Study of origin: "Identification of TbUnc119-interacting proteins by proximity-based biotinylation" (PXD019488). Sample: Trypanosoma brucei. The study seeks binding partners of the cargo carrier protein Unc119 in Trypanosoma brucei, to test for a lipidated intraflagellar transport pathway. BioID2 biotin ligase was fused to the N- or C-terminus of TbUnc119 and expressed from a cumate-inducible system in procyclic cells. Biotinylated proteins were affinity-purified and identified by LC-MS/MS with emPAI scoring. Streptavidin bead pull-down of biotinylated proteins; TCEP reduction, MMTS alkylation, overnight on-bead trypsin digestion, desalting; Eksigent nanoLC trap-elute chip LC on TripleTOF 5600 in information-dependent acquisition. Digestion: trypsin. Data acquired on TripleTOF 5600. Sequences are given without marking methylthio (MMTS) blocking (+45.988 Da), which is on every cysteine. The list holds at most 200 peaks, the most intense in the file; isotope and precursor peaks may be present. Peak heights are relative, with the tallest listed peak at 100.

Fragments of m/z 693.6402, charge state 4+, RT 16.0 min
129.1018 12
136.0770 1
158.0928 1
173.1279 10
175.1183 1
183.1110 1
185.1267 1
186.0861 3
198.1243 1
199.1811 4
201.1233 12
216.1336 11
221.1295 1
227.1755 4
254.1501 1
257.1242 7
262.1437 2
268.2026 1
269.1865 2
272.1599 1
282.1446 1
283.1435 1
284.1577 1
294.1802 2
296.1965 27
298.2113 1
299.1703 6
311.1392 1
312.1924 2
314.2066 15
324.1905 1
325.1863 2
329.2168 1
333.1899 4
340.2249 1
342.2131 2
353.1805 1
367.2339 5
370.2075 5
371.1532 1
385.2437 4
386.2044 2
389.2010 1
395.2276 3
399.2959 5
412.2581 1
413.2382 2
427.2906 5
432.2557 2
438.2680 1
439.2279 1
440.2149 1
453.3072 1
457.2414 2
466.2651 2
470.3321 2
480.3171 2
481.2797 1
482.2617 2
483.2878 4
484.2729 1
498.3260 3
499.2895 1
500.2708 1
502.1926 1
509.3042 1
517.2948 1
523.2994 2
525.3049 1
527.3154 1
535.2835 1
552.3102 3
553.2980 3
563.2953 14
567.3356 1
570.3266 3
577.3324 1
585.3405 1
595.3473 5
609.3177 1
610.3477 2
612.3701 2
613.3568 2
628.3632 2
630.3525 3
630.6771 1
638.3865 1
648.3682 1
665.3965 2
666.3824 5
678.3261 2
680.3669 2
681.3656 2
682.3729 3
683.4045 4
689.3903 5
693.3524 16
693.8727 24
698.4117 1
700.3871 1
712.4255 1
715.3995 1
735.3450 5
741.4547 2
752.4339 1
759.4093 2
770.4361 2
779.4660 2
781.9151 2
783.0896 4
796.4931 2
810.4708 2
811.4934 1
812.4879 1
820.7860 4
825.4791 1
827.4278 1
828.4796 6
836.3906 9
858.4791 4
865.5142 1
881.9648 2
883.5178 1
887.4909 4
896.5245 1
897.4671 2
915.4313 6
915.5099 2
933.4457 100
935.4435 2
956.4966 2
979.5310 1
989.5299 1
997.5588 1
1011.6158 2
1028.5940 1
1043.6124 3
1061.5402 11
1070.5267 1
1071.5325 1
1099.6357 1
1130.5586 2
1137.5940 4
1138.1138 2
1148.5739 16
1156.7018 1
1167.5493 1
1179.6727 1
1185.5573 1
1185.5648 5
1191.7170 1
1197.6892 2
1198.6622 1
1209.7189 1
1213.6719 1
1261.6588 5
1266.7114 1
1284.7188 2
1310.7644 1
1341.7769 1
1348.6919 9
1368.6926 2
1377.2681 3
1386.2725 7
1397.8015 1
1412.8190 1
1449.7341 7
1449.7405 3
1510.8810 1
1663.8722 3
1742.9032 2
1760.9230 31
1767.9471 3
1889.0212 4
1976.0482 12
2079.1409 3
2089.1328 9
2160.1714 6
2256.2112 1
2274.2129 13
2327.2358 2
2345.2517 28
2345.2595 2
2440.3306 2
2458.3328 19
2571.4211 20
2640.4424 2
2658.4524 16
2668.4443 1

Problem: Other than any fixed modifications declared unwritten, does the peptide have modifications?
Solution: No, none.

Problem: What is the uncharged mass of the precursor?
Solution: The m/z less the proton mass (1.00728), all multiplied by 4, is 2770.532 Da.

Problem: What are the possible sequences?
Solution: LSLLANALSKPTLTSLSKPTGDMVASR
Confidence: confident, 99%

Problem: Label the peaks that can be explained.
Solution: y1-NH3 (158.0928) | a2 (173.1279) | y1 (175.1183) | b2-H2O (183.1110) | internal LA (185.1267) | internal AN (186.0861) | internal SK-H2O (198.1243) | internal LL-CO (199.1811) | b2 (201.1233) | internal SK (216.1336) | internal LL (227.1755) | internal ALS-H2O (254.1501) | internal ANA (257.1242) | internal ALS (272.1599) | internal PTL-H2O (294.1802) | b3-H2O (296.1965) | internal LLA (298.2113) | internal LAN (299.1703) | internal PTL (312.1924) | b3 (314.2066) | internal LSK (329.2168) | y3 (333.1899) | internal LANA (370.2075) | internal PTGD (371.1532) | internal SLLA (385.2437) | internal NALS (386.2044) | internal TSLS (389.2010) | a4 (399.2959) | internal LLAN (412.2581) | internal PTLT (413.2382) | b4 (427.2906) | y4 (432.2557) | a5 (470.3321) | b5-H2O (480.3171) | b5 (498.3260) | internal PTLTS (500.2708) | internal PTGDM (502.1926) | y5 (563.2953) | b6-NH3 (595.3473) | b6 (612.3701) | internal PTLTSL (613.3568) | b7-H2O (665.3965) | b7-NH3 (666.3824) | y6 (678.3261) | b7 (683.4045) | parent-NH3++++ (689.3903) | b14++ (712.4255) | y7 (735.3450) | b8-NH3 (779.4660) | y15++ (781.9151) | b8 (796.4931) | b16++ (812.4879) | y8 (836.3906) | b9-H2O (865.5142) | b9 (883.5178) | y9-H2O (915.4313) | y9 (933.4457) | y19-H2O++ (979.5310) | b10 (1011.6158) | y10 (1061.5402) | y11-H2O (1130.5586) | y11 (1148.5739) | b12-H2O (1191.7170) | b12 (1209.7189) | y12 (1261.6588) | y13 (1348.6919) | parent++ (1386.2725) | y14 (1449.7341) | b15 (1510.8810) | y16 (1663.8722) | y17-H2O (1742.9032) | y17 (1760.9230) | y18 (1889.0212) | y19 (1976.0482) | y20 (2089.1328) | y21 (2160.1714) | y22-H2O (2256.2112) | y22 (2274.2129) | y23-H2O (2327.2358) | y23 (2345.2517) | y24-H2O (2440.3306) | y24 (2458.3328) | y25 (2571.4211) | y26-H2O (2640.4424) | y26 (2658.4524)

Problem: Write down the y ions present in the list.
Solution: y1, y3, y4, y5, y6, y7, y8, y9, y10, y11, y12, y13, y14, y15, y16, y17, y18, y19, y20, y21, y22, y23, y24, y25 and y26.